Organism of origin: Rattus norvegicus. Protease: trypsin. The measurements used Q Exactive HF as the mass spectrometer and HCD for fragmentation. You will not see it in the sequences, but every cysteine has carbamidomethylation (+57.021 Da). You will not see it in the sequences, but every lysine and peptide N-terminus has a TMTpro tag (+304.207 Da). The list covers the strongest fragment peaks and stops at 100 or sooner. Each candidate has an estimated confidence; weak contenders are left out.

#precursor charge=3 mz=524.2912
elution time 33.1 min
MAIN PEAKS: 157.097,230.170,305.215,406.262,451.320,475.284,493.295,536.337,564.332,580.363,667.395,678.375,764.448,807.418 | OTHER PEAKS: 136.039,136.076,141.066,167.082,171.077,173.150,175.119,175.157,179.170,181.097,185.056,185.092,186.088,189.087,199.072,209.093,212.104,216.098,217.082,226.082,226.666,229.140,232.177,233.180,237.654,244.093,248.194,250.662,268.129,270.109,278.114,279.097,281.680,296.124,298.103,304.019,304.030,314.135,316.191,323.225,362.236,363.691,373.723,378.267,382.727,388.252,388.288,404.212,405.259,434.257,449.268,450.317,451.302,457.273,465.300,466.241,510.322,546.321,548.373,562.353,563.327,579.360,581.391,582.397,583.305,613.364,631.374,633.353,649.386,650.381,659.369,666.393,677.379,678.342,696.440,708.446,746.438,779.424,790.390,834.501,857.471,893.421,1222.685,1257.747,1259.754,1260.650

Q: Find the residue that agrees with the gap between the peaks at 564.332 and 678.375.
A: The gap is 114.043, which matches asparagine (N), residue mass 114.043.

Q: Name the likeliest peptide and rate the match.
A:
1. TSANEPSEK: almost certain, 99%

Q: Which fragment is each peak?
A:
- 451.320: y1
- 580.363: y2
- 667.395: y3
- 764.448: y4
- 382.727: y4++
- 583.305: y8++
- 406.262: b1
- 493.295: b2
- 564.332: b3
- 678.375: b4
- 807.418: b5
- 562.353: y2-H2O
- 281.680: y2-H2O++
- 649.386: y3-H2O
- 746.438: y4-H2O
- 373.723: y4-H2O++
- 475.284: b2-H2O
- 546.321: b3-H2O
- 790.390: b5-NH3
- 378.267: a1
- 465.300: a2
- 536.337: a3
- 650.381: a4
- 779.424: a5
- 157.097: int. PS-CO
- 167.082: int. PS-H2O
- 185.092: int. PS
- 186.088: int. AN
- 189.087: int. SE-CO
- 199.072: int. SE-H2O
- 216.098: int. NE-CO
- 217.082: int. SE
- 226.082: int. NE-H2O
- 244.093: int. NE
- 296.124: int. EPS-H2O
- 314.135: int. EPS
- 305.215: whole tag

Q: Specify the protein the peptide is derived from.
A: Fructose-1,6-bisphosphatase 1 (Fbp1, P19112), residues 143 to 151.

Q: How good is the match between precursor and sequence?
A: m/z calculated: 524.2905. Resulting error: +1.4 ppm.

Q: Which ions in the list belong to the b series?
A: b1, b2, b3, b4 and b5.

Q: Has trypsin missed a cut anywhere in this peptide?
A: Zero.